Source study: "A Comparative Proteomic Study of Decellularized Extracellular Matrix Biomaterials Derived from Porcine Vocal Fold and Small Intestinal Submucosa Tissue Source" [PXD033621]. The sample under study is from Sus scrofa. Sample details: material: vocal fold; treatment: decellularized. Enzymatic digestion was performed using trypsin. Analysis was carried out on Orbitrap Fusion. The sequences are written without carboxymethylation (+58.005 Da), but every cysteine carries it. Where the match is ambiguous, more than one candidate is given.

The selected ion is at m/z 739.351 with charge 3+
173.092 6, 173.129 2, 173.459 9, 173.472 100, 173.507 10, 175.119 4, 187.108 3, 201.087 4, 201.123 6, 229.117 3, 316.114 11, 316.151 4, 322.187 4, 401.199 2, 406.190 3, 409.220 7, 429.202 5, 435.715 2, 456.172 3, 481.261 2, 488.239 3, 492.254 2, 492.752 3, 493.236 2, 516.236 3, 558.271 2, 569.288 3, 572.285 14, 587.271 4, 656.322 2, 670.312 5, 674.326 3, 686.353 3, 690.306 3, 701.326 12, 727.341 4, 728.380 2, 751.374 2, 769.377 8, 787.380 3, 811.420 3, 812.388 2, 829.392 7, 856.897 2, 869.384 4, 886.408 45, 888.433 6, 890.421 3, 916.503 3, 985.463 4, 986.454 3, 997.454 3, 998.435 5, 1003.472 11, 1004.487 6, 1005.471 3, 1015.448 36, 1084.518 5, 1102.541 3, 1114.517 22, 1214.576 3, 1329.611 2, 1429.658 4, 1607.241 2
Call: AEDLSATVTDVVEGQEYSFR
Estimated confidence: high
Mods: none; Calculated monoisotopic mass: 2215.0281 Da; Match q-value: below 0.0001; Precursor neutral mass: 2215.031 Da; Stretches of unproven order: A1-E2, T7-V8
Peaks accounted for: 173.092 a2+; 173.129 int. LS-CO; 175.119 y1+; 201.087 b2+; 201.123 int. LS; 229.117 int. DL; 316.114 b3+; 316.151 int. DLS; 322.187 y2+; 406.190 y6-H2O++; 409.220 y3+; 429.202 b4+; 488.239 a5+; 516.236 b5+; 572.285 y4+; 587.271 b6+; 670.312 b7-H2O+; 701.326 y5+; 769.377 b8-H2O+; 787.380 b8+; 829.392 y6+; 869.384 y7-NH3+; 886.408 y7+; 888.433 b9+; 985.463 b10-H2O+; 997.454 y8-H2O+; 998.435 y8-NH3+; 1003.472 b10+; 1015.448 y8+; 1084.518 b11-H2O+; 1102.541 b11+; 1114.517 y9+; 1429.658 y12+